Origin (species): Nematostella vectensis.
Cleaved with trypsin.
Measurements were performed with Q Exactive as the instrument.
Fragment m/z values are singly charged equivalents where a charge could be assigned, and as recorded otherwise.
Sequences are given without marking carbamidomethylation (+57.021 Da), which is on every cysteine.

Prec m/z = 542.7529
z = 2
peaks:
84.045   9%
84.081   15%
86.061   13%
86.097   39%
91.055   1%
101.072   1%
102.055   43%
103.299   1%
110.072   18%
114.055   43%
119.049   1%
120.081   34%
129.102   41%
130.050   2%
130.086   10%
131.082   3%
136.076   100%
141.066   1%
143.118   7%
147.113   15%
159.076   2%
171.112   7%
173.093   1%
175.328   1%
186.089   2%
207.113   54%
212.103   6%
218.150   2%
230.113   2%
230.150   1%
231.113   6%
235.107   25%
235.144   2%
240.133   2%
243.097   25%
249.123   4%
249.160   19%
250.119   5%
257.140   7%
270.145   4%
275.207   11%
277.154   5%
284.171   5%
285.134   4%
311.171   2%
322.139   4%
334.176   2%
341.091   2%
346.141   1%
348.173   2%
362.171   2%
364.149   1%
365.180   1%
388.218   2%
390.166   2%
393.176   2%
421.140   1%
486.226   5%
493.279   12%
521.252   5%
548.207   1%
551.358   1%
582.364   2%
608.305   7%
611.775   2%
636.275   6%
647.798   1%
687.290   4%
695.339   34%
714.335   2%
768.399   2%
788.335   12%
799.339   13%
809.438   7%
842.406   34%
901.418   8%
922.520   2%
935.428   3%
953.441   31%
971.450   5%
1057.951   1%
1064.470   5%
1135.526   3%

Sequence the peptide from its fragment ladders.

The precursor, m/z 542.7529 with charge state 2+, has neutral mass 1083.491 Da.

y ladder, starting at 19.018 for water plus a proton, read from the C-terminus:
y1 147.113: +128.095 = K
y2 275.207: +128.094 = K
y4 493.279: +218.072 = a gap (could be A + M(+15.99), or M + S, in either order)
y5 608.305: +115.026 = D
y6 695.339: +87.034 = S
y7 842.406: +147.067 = F
y8 971.450: +129.044 = E
The whole peptide (MH+) lies 113.05 above the last y ion, matching A with the terminal +42.01

b series, N-terminal residue first, counted from a proton (1.007):
b1 114.055: +113.048 = A with the terminal +42.01
b2 243.097: +129.042 = E
b3 390.166: +147.069 = F

Reading, N- to C-terminus: (+42.01)-AEFSD[218.072 Da]KK (unresolved stretches are given as masses).

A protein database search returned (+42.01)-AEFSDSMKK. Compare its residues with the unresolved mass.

218.072 = SM (calculated 218.073)
Its calculated mass is 1083.491 Da, and the precursor gives 1083.491.

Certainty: 99%
What each peak is:
- 147.113: y1
- 275.207: y2
- 493.279: y4
- 608.305: y5
- 695.339: y6
- 348.173: y6++
- 842.406: y7
- 971.450: y8
- 486.226: y8++
- 114.055: b1
- 243.097: b2
- 390.166: b3
- 129.102: y1-H2O
- 130.086: y1-NH3
- 953.441: y8-H2O
- 86.061: a1
- 362.171: a3
- 346.141: int EFS-H2O
- 364.149: int EFS
- 421.140: int SDSM
- 84.045: imm(E-H2O)
- 84.081: imm(K-NH3)
- 102.055: imm(E)
- 120.081: imm(F)